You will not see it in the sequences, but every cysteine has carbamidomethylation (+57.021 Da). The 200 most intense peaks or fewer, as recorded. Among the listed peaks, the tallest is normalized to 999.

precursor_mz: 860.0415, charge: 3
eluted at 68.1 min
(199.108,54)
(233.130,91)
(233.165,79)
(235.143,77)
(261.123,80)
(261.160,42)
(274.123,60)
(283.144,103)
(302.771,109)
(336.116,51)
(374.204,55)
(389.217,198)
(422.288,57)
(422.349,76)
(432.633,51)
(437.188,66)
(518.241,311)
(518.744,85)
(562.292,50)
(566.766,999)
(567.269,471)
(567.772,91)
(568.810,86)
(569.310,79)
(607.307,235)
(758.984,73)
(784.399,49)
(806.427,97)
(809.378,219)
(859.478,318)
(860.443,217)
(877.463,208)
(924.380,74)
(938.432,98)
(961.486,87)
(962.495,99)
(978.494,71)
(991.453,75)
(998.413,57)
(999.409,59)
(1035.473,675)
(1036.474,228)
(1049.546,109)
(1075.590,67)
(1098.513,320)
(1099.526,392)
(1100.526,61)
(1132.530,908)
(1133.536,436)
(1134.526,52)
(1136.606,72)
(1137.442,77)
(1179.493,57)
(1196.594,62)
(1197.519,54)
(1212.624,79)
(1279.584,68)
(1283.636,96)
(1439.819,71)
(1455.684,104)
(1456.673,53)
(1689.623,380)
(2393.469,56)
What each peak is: 809.378 y7; 938.432 y8; 1035.473 y9; 518.241 y9++; 1132.530 y10; 566.766 y10++; 1279.584 y11; 261.160 b2; 389.217 b3; 924.380 b8; 233.165 a2; 518.744 y9++ iso1; 567.269 y10++ iso1; 567.772 y10++ iso2; 1036.474 y9 iso1; 1133.536 y10 iso1
Assignment: FLQMSSDDPDYFPPESDEFGVR
Posterior probability: 90%
Mods: none; Molecular formula: C115H160N26O40S; Error: +0.8 ppm; Explained intensity: 50%; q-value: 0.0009; Protein: 2-oxoglutarate dehydrogenase, mitochondrial (Ogdh1, A8JNU6); Position in protein: 791-812; Species: Drosophila melanogaster; Measured neutral mass: 2577.103 Da; Residues whose order the peaks leave open: F1-L2, M4-D8, P9-Y11, S16-R22

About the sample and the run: Sample origin: Drosophila melanogaster. Enzyme: trypsin. Note that the data were acquired on Q Exactive HF with HCD fragmentation.